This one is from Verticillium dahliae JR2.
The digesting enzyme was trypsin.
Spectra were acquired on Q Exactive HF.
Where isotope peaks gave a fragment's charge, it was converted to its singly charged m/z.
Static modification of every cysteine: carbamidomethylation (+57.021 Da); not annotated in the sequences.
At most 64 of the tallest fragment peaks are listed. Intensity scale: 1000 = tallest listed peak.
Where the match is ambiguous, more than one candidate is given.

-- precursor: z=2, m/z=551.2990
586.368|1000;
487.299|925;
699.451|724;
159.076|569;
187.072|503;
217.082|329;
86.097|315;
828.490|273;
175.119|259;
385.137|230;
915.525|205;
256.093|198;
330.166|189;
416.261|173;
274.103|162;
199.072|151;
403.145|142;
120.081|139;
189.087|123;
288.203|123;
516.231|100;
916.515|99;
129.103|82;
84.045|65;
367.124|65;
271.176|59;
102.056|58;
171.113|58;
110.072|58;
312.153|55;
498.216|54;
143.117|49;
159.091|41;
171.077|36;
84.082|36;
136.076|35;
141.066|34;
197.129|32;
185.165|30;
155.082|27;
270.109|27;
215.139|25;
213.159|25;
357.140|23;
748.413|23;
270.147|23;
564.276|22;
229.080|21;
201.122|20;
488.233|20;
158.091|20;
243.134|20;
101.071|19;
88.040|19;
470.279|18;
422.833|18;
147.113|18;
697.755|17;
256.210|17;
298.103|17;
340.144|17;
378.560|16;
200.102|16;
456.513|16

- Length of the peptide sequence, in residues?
  The peptide has 10 residues.

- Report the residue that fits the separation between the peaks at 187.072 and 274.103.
  Gap of 87.031 observed, consistent with residue mass 87.032 for serine (S).

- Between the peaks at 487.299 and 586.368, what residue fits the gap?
  The interval measures 99.069 and matches valine (V), residue mass 99.068.

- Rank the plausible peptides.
  DASELVAQLR
Estimated probability: 99%

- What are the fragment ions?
  84.045: imm. E-H2O, 86.097: imm. L/I, 88.040: a1, 101.071: imm. Q, 102.056: imm. E, 143.117: internal-VA-CO, 158.091: y1-NH3, 159.076: a2, 171.113: internal-VA, 175.119: y1, 185.165: internal-LV-CO, 187.072: b2, 189.087: internal-SE-CO, 199.072: internal-SE-H2O, 200.102: internal-AQ, 213.159: internal-LV, 215.139: internal-EL-CO, 217.082: internal-SE, 243.134: internal-EL, 256.093: b3-H2O, 271.176: y2-NH3, 274.103: b3, 288.203: y2, 312.153: internal-SEL-H2O, 330.166: internal-SEL, 385.137: b4-H2O, 403.145: b4, 416.261: y3, 487.299: y4, 488.233: a5, 498.216: b5-H2O, 516.231: b5, 586.368: y5, 699.451: y6, 828.490: y7, 915.525: y8

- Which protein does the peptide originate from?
  T-complex protein 1 subunit alpha (BJF96_g3606, A0A2J8D5K4), residues 467 to 476.

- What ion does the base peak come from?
  That's y5 at m/z 586.368, in other words the last 5 residues (VAQLR), charge 1+.